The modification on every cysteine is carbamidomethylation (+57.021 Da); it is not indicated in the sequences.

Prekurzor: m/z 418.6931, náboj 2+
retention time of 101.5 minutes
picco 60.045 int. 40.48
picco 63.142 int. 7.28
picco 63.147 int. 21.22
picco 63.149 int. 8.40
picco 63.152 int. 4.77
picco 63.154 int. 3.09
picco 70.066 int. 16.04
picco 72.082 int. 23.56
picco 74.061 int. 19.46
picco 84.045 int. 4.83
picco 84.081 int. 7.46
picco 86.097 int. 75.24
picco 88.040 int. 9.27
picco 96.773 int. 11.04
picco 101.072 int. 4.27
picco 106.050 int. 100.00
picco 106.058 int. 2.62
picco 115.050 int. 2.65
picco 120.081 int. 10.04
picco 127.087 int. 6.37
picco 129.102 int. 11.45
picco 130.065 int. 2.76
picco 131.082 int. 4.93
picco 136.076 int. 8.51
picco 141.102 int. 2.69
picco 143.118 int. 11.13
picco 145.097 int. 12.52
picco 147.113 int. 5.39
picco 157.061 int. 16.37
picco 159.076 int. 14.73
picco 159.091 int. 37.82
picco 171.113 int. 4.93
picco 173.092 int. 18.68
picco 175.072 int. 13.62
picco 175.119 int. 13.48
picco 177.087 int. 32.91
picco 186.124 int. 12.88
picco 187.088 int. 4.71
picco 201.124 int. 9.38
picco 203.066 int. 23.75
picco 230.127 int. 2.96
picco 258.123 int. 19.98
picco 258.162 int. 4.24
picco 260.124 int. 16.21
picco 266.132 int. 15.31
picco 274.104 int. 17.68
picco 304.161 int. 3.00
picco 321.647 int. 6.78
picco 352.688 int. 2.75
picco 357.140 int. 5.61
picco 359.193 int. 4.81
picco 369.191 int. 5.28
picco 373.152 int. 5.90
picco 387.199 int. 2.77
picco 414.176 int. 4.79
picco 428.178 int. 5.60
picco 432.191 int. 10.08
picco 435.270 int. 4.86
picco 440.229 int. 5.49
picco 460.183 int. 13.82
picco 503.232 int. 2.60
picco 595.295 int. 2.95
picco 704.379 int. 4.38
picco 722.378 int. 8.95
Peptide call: SDAWVTAS
Probability correct: 95%
Runners-up: none close
Mods: none
Molecular formula: C36H53N9O14
Calculated monoisotopic mass: 835.3712 Da
Intensity explained: 55%
Bond coverage: 5 of 7
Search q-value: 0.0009
Residues the ladder does not order: S1-D2, V5-T6
Peak identities: {"a1": 60.045, "immonium V": 72.082, "immonium T": 74.061, "y1-18": 88.040, "y1": 106.050, "int TA-28": 145.097, "y2-18": 159.076, "immonium W": 159.091, "int TA": 173.092, "a2": 175.072, "y2": 177.087, "int VT": 201.124, "b2": 203.066, "int AW-28": 230.127, "int AW": 258.123, "y3-18": 260.124, "b3": 274.104, "y4-18": 359.193, "int DAW": 373.152, "a4": 432.191, "b4": 460.183}

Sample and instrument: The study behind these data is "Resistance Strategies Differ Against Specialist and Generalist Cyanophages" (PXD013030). Sample details: organism: Synechococcus; treatment: cyanophage infection. Proteolysis: trypsin. Spectra were recorded on Q Exactive using HCD fragmentation.